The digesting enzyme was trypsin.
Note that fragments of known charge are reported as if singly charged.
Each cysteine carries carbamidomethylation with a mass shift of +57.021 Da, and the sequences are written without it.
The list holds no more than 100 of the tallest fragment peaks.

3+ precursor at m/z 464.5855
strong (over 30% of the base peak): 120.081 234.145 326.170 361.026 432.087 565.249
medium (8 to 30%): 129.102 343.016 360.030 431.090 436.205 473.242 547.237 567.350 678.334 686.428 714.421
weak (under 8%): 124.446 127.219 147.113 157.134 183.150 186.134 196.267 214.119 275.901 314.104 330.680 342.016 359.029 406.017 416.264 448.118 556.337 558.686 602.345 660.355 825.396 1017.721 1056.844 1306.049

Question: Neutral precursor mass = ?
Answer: 1390.735 Da, obtained as 3 × (m/z − 1.00728).

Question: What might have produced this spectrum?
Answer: KIPIDFLESDSK (confidence 99%)

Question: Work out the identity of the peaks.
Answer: 565.249 (y(5)), 120.081 (imm(F)), 326.170 (internal PID), 234.145 (y(2)), 714.421 (b(6)), 129.102 (y(1)-H2O), 436.205 (y(4)), 547.237 (y(5)-H2O), 567.350 (b(5)), 678.334 (y(6)), 473.242 (internal PIDF), 686.428 (a(6)), 147.113 (y(1)), 825.396 (y(7))

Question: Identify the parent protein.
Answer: Protein toll-like (LOC113491662, A0A7E5V8F8, Trichoplusia ni), residues 684 to 695.

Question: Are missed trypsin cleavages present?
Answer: Yes: after K1 (1 in all).